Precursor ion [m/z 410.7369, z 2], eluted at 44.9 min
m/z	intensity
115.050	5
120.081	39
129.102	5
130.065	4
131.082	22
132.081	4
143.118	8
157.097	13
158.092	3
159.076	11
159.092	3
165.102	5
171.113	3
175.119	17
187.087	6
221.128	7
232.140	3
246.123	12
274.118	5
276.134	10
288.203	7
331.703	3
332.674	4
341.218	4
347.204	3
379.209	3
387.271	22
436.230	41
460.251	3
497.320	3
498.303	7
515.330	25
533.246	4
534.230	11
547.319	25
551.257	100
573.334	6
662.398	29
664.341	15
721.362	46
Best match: SAFQVIR
P(correct): 0.99
PTMs: none
Theoretical neutral mass: 819.4603 Da
Precursor mass error: -1.3 ppm
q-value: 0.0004
Protein: Cytochrome oxidase assembly protein 1 (A0A0F7SQP2)
Location: 195-201
Protein's organism: Phaffia rhodozyma
Order taken from the database: S1-A2
Annotated peaks: imm F = 120.081, a2 = 131.082, y1-NH3 = 158.092, b2 = 159.076, y1 = 175.119, y2 = 288.203, y5^2+ = 331.703, int. QVI = 341.218, y3 = 387.271, y4-H2O = 497.320, y4-NH3 = 498.303, y4 = 515.330, y5 = 662.398

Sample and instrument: The sample under study is from Phaffia rhodozyma. Sample details: strain: CBS 6938; material: cells; time: 12 h culture; extract: K-ε-GG ubiquitin remnant peptide enrichment. Peptides were produced with trypsin as the protease. Instrument and fragmentation method: Q Exactive HF-X, HCD.